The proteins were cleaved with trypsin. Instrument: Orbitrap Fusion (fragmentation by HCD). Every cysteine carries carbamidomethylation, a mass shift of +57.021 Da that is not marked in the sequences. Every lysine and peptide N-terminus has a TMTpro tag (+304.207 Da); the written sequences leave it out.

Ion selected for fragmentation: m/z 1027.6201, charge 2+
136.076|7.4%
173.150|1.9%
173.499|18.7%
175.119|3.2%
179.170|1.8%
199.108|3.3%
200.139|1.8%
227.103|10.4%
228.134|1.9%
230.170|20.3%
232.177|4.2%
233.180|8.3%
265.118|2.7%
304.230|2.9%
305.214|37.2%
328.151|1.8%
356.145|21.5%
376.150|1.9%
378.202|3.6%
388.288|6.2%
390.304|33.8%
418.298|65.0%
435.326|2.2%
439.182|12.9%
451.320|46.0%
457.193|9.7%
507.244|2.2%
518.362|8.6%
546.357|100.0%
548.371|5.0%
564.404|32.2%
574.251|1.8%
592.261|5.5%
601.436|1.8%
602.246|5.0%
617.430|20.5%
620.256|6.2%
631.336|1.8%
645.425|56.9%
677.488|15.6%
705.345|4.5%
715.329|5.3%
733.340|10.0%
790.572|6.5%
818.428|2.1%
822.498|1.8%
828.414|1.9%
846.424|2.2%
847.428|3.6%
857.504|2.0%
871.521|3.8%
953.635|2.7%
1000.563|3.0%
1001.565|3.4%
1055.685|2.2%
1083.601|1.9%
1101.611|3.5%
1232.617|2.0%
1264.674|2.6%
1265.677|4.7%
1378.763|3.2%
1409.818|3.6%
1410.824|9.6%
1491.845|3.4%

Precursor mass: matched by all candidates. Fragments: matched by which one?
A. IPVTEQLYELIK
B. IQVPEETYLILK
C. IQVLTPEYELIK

B: IQVPEETYLILK. b and y ion matches: 4 for A, 13 for B and 7 for C.

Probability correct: 99%
Peak annotations:
546.357,b2
418.298,b1
645.425,b3
451.320,y1
305.214,intact tag
390.304,a1
564.404,y2
356.145,int. PEE
617.430,a3
677.488,y3
227.103,int. PE
733.340,int. PEETYL
457.193,int. PEET
518.362,a2
136.076,immonium Y
790.572,y4
620.256,int. PEETY
871.521,b5
378.202,int. TYL
1409.818,y9
1101.611,b7
1001.565,b6 isotope
199.108,int. PE-CO
1000.563,b6
265.118,int. TY
953.635,y5
1264.674,b8
507.244,int. ETYL
1083.601,b7-H2O
228.134,int. QV
200.139,int. QV-CO